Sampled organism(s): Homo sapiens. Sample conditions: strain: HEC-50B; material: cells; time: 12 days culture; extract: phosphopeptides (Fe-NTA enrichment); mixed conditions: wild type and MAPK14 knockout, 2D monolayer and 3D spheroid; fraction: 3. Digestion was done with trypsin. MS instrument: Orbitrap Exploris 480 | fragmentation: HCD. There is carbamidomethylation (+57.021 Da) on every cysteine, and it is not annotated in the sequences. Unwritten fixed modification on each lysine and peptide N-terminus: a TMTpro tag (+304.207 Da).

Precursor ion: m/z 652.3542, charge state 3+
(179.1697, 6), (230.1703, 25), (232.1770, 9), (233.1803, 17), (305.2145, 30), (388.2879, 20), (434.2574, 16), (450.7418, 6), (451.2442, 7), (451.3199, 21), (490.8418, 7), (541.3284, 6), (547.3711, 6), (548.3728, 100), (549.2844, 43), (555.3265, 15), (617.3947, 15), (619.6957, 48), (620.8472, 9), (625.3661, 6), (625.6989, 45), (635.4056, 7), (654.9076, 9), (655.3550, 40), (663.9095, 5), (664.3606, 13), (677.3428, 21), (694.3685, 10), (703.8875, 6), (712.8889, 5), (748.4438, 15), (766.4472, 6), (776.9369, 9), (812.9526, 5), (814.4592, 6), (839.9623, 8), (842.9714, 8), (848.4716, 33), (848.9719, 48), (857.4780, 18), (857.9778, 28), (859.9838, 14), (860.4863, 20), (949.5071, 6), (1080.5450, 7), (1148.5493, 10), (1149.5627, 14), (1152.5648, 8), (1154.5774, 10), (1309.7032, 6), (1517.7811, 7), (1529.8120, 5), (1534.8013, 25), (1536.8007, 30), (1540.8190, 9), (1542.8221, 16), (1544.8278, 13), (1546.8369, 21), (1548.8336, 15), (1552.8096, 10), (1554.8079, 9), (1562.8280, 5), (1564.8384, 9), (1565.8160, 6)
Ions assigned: y1 +K = 451.3199, y2 +P = 548.3728, y6++ = 703.8875, b1 +E = 434.2574, b2 +D = 549.2844, b3 +Q = 677.3428, b4++ +K = 555.3265, b5++ +M = 620.8472, y3-H3PO4 = 617.3947, y6-H3PO4++ = 654.9076, b6-H3PO4 = 1309.7032, b6-H3PO4++ = 655.3550, parent-H3PO4+++ = 619.6957, intact tag = 305.2145
Matches: {"EDQKMS(+79.97)PK": "confident"}
PTMs: phosphorylation on S6; Precursor error: -0.4 ppm; Matched intensity: 37%; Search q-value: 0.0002; Protein: Zinc finger transcription factor Trps1 (TRPS1, Q9UHF7); Location: 152-159; Taxon: Homo sapiens; Measured neutral mass: 1954.041 Da; Order taken from the database: none